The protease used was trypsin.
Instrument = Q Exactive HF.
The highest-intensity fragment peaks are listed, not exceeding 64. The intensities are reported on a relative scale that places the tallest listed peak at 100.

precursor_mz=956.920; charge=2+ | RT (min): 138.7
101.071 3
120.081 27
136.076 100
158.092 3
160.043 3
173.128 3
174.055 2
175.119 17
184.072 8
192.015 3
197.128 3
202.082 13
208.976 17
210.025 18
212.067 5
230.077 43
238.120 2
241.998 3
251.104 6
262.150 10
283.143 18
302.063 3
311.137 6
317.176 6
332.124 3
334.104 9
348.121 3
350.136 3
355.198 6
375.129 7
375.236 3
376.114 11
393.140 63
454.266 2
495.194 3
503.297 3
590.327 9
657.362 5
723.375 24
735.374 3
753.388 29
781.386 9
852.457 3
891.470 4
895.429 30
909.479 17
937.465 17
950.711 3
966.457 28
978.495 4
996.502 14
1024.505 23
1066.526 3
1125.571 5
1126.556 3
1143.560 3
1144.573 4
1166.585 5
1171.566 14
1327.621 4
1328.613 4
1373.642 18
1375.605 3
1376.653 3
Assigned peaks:
- immonium Q, 101.071
- immonium F, 120.081
- immonium Y, 136.076
- y1-NH3, 158.092
- y1, 175.119
- a2, 202.082
- b2-H2O, 212.067
- b2, 230.077
- YS internal, 251.104
- y2, 262.150
- YF-CO internal, 283.143
- YF internal, 311.137
- DFS-H2O internal, 332.124
- DFS internal, 350.136
- b3-H2O, 375.129
- y3, 375.236
- b3-NH3, 376.114
- b3, 393.140
- y4, 503.297
- y5, 590.327
- y6-H2O, 735.374
- y6, 753.388
- y7, 852.457
- y8-H2O, 891.470
- y8, 909.479
- y9-H2O, 978.495
- y9, 996.502
- y10-H2O, 1125.571
- y10-NH3, 1126.556
- y12, 1373.642
Best hit: NDYFS(fo)DFSGVYSQISR
Est. probability: 45%
Could also be: NDYFSDFS(fo)GVYSQISR (40%)
Positional isomers that this scan does not fully resolve.